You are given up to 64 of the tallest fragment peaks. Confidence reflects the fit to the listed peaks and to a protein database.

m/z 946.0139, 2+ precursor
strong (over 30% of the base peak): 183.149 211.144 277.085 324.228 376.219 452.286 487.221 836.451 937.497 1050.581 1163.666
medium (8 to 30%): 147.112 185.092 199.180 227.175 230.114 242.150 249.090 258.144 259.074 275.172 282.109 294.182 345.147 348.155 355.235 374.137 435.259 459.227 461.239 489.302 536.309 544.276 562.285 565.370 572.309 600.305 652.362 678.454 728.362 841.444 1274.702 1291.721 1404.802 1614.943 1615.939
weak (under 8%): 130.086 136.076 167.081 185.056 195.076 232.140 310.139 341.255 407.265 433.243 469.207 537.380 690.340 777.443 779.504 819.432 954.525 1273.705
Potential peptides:
1. M(ox)EPLLQLLTPSYITQK, probability 99%
Mods: oxidation on M1
Chemical formula: C86H143N19O26S
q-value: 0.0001
Protein: SUMO peptidase family member, NEDD8 specific (SENP8, A0A674HI00)
Organism: Taeniopygia guttata
Measured neutral mass: 1890.013 Da
Order not shown by the fragments: M1-E2, P10-S11
Ion assignments:
mz,ion
836.451,y7
937.497,y8
211.144,internal-PL
183.149,internal-PL-CO
1050.581,y9
277.085,b2
376.219,y3
452.286,internal-PLLQ
1163.666,y10
487.221,b4
324.228,internal-PLL
1291.721,y11
249.090,a2
459.227,a4
600.305,b5
1274.702,y11-NH3
565.370,internal-PLLQL
242.150,internal-LQ
1404.802,y12
374.137,b3
489.302,y4
147.112,y1
728.362,b6
259.074,b2-H2O
572.309,a5
355.235,internal-LLQ
185.092,internal-PS
841.444,b7
348.155,internal-PSY
678.454,internal-PLLQLL
562.285,internal-PSYIT
227.175,internal-LL
1615.939,y14 13C
258.144,y2-NH3
536.309,b5-CH4SO
230.114,internal-TQ
461.239,internal-PSYI
1614.943,y14
652.362,y5
275.172,y2
199.180,internal-LL-CO
136.076,immonium Y
167.081,internal-PS-H2O
310.139,b3-CH4SO
130.086,y1-NH3
690.340,internal-PSYITQ
954.525,b8
469.207,b4-H2O
1273.705,y11-H2O

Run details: The sample was sourced from Taeniopygia guttata. Recorded for this sample: run type: fraction series; extract: RIPA buffer protein extract, SDS-PAGE in-gel tryptic digest. Protein digestion was performed with trypsin. Mass spectrometer Q Exactive, fragmentation HCD.